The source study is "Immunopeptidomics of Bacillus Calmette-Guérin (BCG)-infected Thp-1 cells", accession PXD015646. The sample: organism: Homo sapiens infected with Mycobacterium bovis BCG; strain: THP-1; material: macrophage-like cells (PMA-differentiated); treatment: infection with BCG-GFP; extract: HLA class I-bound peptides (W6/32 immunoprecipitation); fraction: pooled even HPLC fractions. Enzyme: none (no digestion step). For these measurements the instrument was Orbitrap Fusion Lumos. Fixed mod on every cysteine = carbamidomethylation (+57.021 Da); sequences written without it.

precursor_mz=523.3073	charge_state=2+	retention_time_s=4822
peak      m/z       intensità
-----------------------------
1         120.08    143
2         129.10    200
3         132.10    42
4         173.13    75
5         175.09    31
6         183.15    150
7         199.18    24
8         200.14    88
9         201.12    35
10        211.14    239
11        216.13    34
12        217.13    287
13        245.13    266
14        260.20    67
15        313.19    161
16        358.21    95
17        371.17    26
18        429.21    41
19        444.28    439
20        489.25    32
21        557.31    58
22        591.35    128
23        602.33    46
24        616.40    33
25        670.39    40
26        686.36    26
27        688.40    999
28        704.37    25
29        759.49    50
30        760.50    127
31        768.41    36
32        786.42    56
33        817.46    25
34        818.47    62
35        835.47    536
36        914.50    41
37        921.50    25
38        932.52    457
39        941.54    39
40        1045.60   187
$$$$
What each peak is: 132.10 = y1 +L | 260.20 = y2 +K | 444.28 = y4 +PS | 591.35 = y5 +F | 688.40 = y6 +P | 835.47 = y7 +F | 932.52 = y8 +P | 211.14 = b2 +LP | 358.21 = b3 +F | 602.33 = b5 +PF | 786.42 = b7 +PS | 670.39 = y6-H2O | 817.46 = y7-H2O | 768.41 = b7-H2O | 183.15 = a2 | 1045.60 = precursor | 216.13 = int(SK) | 217.13 = int(PF-CO) | 245.13 = int(PF) | 313.19 = int(PSK) | 429.21 = int(PFPS) | 489.25 = int(PFPF) | 557.31 = int(PFPSK) | 120.08 = imm(F)
Peptide: LPFPFPSKL
Match probability: 0.99
Precursor mass error: -0.7 ppm
Neutral mass: 1044.600 Da
Order taken from the database: P6-S7